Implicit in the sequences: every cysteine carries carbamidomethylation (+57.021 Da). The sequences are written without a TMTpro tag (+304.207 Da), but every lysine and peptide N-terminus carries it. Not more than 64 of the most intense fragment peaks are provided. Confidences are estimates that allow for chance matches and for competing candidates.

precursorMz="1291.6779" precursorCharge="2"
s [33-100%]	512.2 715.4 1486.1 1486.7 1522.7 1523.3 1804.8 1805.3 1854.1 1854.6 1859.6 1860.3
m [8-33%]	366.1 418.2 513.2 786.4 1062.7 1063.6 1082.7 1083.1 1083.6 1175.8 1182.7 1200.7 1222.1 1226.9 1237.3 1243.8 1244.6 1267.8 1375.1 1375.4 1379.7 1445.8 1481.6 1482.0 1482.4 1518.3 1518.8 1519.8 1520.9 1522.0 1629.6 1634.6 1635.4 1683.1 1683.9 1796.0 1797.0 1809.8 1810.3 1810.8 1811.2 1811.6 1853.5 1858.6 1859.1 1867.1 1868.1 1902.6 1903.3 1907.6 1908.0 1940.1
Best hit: LPQGCGEQTMIYLAPTLAASR via the M+1 peak
P(correct): 0.55
Lower-ranked matches: LPQGCGEQ(deam)TMIYLAPTLAASR, probability 0.05
Observed mass: 2581.341 Da (M+1 peak)
Peak labels (best match): 418.2: b1; 715.4: y7; 786.4: y8; 1062.7: y10; 1082.7: y20(2+); 1175.8: y11; 1518.8: y14-17; 1519.8: b11; 1520.9: b11 iso1; 1683.1: b12; 1683.9: b12 iso1; 1796.0: b13; 1797.0: b13 iso1; 1867.1: b14; 1868.1: b14 iso1

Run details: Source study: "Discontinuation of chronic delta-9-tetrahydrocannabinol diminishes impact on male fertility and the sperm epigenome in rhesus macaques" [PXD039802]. The sample analysed here came from Macaca mulatta. Sample conditions: run type: fraction series; material: seminal fluid; mixed conditions: pre-THC, moderate THC, heavy THC and post-discontinuation samples plus pooled reference. Protease for the digest: trypsin. Data acquired on Orbitrap Fusion. Fragment m/z values are accurate only to about 0.5.